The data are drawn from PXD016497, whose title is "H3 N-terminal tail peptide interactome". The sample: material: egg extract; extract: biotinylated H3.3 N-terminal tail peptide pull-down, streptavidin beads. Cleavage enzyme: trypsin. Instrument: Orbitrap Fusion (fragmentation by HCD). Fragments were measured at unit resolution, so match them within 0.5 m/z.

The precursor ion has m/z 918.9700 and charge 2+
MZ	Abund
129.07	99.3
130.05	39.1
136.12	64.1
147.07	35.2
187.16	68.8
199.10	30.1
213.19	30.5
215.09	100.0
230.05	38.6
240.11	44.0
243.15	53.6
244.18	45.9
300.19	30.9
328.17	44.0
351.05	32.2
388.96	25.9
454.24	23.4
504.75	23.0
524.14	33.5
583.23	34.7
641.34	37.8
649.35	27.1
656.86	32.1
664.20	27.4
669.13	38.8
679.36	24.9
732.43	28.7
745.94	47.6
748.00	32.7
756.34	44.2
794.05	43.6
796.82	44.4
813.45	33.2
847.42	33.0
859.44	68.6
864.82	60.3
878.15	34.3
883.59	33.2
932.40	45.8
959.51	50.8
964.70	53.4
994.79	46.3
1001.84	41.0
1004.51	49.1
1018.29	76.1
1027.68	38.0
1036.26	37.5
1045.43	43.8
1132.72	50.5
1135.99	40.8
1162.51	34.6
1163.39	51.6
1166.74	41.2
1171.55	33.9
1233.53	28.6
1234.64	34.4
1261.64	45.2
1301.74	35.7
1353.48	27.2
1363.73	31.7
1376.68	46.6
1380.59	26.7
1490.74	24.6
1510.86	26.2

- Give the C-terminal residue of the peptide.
  It is valine (V).

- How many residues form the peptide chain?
  16 residues in total.

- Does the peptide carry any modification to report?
  No, there is none to report.

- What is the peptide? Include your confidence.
  TLIEFATRLSEDNQTV
Confidence: 0.99

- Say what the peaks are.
  187.16  a2
215.09  b2
300.19  a3
328.17  b3
932.40  b8
1132.72  b10
1162.51  y10
1233.53  y11
1261.64  b11
1376.68  b12
1380.59  y12
1490.74  b13

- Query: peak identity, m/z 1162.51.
  That peak, m/z 1162.51, is y10: the last 10 residues (TRLSEDNQTV), charge 1+.

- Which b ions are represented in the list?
  b2, b3, b8, b10, b11, b12 and b13.

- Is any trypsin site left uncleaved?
  1 missed: after R8.

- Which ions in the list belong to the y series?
  y10, y11 and y12.